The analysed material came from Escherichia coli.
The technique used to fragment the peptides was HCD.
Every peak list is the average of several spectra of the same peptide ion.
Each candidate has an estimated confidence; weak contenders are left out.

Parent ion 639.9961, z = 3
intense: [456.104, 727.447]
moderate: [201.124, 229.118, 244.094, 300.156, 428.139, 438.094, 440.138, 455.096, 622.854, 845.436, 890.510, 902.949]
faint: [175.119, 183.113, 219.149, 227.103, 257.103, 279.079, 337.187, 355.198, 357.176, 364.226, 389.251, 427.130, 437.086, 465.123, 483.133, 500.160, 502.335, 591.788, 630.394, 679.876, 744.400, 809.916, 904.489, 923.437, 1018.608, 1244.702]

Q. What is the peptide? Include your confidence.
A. LDAMENPEKYPQLTIR (near certain, 99%)

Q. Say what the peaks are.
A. 175.119 -> y(1), 201.124 -> a(2), 227.103 -> int. PE, 229.118 -> b(2), 244.094 -> int. EN, 300.156 -> b(3), 337.187 -> int. PEK-H2O, 355.198 -> int. PEK, 364.226 -> y(6)(2+), 389.251 -> y(3), 502.335 -> y(4), 622.854 -> y(10)(2+), 630.394 -> y(5), 679.876 -> y(11)(2+), 727.447 -> y(6), 744.400 -> y(12)(2+), 809.916 -> y(13)(2+), 845.436 -> y(14)(2+), 890.510 -> y(7), 902.949 -> y(15)(2+), 1018.608 -> y(8), 1244.702 -> y(10)

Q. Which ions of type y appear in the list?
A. y1, y3, y4, y5, y6, y7, y8, y10, y11, y12, y13, y14 and y15.

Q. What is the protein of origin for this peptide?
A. Formate acetyltransferase 1 (pflB, P09373), residues 717 to 732.

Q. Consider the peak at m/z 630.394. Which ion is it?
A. You are looking at y(5) at m/z 630.394, which corresponds to the last 5 residues (QLTIR), charge 1+.